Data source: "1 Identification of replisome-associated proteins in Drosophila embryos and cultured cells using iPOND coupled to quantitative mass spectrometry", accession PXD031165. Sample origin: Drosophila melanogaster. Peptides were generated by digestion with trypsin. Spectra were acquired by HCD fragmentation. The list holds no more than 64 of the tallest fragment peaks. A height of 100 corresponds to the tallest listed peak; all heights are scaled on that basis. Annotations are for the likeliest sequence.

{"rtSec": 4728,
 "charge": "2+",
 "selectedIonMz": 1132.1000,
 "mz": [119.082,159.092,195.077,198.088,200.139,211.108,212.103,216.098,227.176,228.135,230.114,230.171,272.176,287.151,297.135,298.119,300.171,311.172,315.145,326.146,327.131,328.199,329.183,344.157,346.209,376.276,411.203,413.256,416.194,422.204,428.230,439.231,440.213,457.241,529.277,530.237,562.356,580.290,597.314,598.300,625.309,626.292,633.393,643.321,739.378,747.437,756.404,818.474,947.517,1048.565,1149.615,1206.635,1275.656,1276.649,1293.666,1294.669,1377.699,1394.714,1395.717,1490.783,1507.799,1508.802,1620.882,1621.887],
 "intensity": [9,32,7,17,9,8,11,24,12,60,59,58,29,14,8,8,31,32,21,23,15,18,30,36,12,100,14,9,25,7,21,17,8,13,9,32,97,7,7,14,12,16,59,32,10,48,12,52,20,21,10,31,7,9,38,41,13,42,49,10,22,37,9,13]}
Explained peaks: y1 +K[TMT6plex] = 376.276; y2 +W = 562.356; y3 +A = 633.393; y4 +N = 747.437; y5 +A = 818.474; y6 +E = 947.517; y7 +T = 1048.565; y8 +T = 1149.615; y9 +G = 1206.635; y10 +S = 1293.666; y11 +T = 1394.714; y12 +L = 1507.799; y13 +L = 1620.882; b2 +IN = 228.135; b3 +T = 329.183; b4 +Q = 457.241; b5 +W = 643.321; b6 +L = 756.404; y10-H2O = 1275.656; y10-NH3 = 1276.649; y11-NH3 = 1377.699; y12-NH3 = 1490.783; b2-NH3 = 211.108; b3-H2O = 311.172; b4-H2O = 439.231; b4-NH3 = 440.213; b5-H2O = 625.309; b5-NH3 = 626.292; b6-NH3 = 739.378; a2 = 200.139; internal-NT-H2O = 198.088; internal-TQ-H2O = 212.103; internal-NT = 216.098; internal-LL = 227.176; internal-TQ = 230.114; internal-WL-CO = 272.176; internal-QW-CO = 287.151; internal-WL = 300.171; internal-QW = 315.145; internal-NTQ-H2O = 326.146; internal-NTQ = 344.157; internal-WLL = 413.256; internal-TQW = 416.194; internal-QWL = 428.230; internal-TQWL = 529.277; internal-NTQW = 530.237; immonium W = 159.092; whole tag = 230.171; y10 iso1 = 1294.669; y11 iso1 = 1395.717; y12 iso1 = 1508.802; y13 iso1 = 1621.887
Sequence: INTQWLLTSGTTEANAWK[TMT6plex]
Reliability: confident
Mods: a TMT 6/10/11-plex tag on K18
Precursor error: +0.3 ppm
Protein's organism: Streptomyces avidinii
Order taken from the database: I1-N2